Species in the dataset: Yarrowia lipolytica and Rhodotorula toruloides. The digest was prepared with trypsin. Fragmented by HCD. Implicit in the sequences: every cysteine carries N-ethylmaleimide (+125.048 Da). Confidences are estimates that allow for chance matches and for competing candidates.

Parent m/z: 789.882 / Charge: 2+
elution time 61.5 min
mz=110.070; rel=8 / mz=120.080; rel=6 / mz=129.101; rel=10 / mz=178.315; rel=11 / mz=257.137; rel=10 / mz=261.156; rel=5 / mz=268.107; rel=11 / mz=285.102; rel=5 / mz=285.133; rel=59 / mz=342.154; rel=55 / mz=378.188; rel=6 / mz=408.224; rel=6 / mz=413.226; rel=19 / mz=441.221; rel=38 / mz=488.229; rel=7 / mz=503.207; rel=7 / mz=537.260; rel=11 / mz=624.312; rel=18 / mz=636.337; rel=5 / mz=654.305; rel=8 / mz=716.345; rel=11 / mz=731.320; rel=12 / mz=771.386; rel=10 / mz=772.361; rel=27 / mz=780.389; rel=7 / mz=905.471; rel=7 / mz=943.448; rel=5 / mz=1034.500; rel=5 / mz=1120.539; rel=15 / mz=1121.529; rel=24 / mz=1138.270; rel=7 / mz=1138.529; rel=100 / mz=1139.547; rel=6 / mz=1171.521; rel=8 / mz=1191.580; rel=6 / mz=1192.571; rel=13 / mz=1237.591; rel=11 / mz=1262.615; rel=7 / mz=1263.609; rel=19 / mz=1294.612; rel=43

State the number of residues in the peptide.
It contains 13 residues.

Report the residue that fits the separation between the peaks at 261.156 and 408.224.
The separation is 147.068, consistent with phenylalanine (F) at residue mass 147.068.

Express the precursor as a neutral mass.
1577.749 Da, found by subtracting 1.00728 from the m/z and multiplying the difference by 2.

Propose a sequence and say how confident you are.
1. FHGVPFEEVEFNK: 0.99

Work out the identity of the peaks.
imm(H) 110.07
imm(F) 120.08
y1-H2O+ 129.10
a2+ 257.14
y2+ 261.16
b2+ 285.13
b3+ 342.15
y3+ 408.22
a4+ 413.23
b4+ 441.22
internal-PFEE 503.21
y4+ 537.26
y5+ 636.34
y12++ 716.35
internal-PFEEVE 731.32
b8+ 943.45
y9-H2O+ 1120.54
y9-NH3+ 1121.53
y9+ 1138.53
b10+ 1171.52
y10+ 1237.59
y11+ 1294.61

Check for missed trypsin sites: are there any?
Missed sites: 0.

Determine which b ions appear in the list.
b2, b3, b4, b8 and b10.